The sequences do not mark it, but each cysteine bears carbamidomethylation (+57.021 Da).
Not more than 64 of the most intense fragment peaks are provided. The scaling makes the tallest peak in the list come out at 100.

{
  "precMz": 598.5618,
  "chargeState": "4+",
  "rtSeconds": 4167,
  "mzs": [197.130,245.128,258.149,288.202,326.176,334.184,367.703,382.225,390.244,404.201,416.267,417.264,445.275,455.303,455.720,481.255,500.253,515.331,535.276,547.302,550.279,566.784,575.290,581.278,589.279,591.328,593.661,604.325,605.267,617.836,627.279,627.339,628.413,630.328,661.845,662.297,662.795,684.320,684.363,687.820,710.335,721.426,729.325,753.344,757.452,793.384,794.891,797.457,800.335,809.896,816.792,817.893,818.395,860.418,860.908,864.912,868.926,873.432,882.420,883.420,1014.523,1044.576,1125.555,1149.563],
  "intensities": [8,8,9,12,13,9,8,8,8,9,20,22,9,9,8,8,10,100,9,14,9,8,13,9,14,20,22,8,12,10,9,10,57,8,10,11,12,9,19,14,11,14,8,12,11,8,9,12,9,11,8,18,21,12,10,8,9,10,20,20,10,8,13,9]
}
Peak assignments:
288.202 → y2
416.267 → y3
515.331 → y4
628.413 → y5
757.452 → y6
1044.576 → y9
729.325 → b6
1149.563 → b10
575.290 → b10^2
817.893 → b15^2
882.420 → b16^2
818.395 → b15^2 iso1
Best match: ELFDHSIGIHPTSAEEIVQIR 90%
PTMs: none; Matched intensity: 34%; Bonds covered: 8 of 20; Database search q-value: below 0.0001; Neutral mass: 2390.218 Da

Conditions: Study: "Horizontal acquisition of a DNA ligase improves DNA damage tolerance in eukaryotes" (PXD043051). Organism of origin: Adineta vaga. Experimental condition: material: whole animal soluble protein extract. enzyme=trypsin. Measured on timsTOF Pro.